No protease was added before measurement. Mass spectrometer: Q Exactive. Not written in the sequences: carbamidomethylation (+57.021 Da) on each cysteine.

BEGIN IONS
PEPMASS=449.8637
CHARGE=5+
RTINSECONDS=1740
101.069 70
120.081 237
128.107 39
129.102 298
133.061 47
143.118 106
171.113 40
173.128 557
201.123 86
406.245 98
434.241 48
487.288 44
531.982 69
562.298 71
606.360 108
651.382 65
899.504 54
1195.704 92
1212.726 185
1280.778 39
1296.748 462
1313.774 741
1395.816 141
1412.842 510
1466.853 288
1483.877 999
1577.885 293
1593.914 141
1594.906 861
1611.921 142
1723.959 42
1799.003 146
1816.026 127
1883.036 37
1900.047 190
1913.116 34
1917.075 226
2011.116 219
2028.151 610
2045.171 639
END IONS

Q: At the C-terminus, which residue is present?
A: That is asparagine (N).

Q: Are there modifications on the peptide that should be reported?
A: None.

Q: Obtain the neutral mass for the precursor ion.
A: 2244.282 Da [(m/z − 1.00728) × 5].

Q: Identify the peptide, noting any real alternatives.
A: SIKTGFQAVTGKRAQLRAKAN
Assignment confidence: 99%

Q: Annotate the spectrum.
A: 133.061 (y1), 1212.726 (y11), 1313.774 (y12), 1412.842 (y13), 1483.877 (y14), 1816.026 (y17), 1917.075 (y18), 2045.171 (y19), 201.123 (b2), 487.288 (b5), 1195.704 (y11-NH3), 1296.748 (y12-NH3), 1395.816 (y13-NH3), 1466.853 (y14-NH3), 1593.914 (y15-H2O), 1594.906 (y15-NH3), 1799.003 (y17-NH3), 899.504 (y17-H2O++), 1900.047 (y18-NH3), 2028.151 (y19-NH3), 173.128 (a2), 143.118 (int. AV-CO), 171.113 (int. AV), 434.241 (int. KTGF), 101.069 (immonium Q), 120.081 (immonium F)

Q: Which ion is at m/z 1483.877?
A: The ion at m/z 1483.877 is y14, corresponding to the last 14 residues (AVTGKRAQLRAKAN), charge 1+.